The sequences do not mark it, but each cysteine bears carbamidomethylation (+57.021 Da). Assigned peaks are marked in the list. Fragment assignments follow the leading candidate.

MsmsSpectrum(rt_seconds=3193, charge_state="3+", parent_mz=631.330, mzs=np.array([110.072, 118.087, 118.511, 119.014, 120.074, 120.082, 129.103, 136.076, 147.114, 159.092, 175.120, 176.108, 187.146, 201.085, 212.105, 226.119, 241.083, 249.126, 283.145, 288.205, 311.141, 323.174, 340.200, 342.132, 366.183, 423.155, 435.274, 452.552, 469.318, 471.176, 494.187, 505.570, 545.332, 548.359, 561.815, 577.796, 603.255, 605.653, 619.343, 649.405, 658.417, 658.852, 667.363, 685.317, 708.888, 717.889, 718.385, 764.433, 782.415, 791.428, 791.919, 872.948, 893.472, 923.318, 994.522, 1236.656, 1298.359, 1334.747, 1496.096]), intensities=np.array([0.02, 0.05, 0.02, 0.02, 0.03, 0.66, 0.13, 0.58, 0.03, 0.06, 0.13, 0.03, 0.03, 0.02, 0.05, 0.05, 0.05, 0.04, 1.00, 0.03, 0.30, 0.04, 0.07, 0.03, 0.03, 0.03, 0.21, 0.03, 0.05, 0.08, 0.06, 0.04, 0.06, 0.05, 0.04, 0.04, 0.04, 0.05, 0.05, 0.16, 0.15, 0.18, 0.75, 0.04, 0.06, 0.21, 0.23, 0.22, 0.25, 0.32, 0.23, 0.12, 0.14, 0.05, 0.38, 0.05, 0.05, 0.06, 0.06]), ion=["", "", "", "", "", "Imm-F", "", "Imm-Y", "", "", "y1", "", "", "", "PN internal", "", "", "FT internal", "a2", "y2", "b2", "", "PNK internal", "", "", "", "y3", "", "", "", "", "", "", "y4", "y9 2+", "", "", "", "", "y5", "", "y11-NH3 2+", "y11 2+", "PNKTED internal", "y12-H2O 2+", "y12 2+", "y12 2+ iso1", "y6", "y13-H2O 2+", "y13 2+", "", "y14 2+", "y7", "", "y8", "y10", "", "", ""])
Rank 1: FYFTPNKTEDTIFLR, very high
Mods: none
Backbone bonds with an ion: 14 of 14
Precursor neutral mass: 1890.968 Da
Residues whose order the peaks leave open: none

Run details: The material is from Homo sapiens. These are HCD spectra.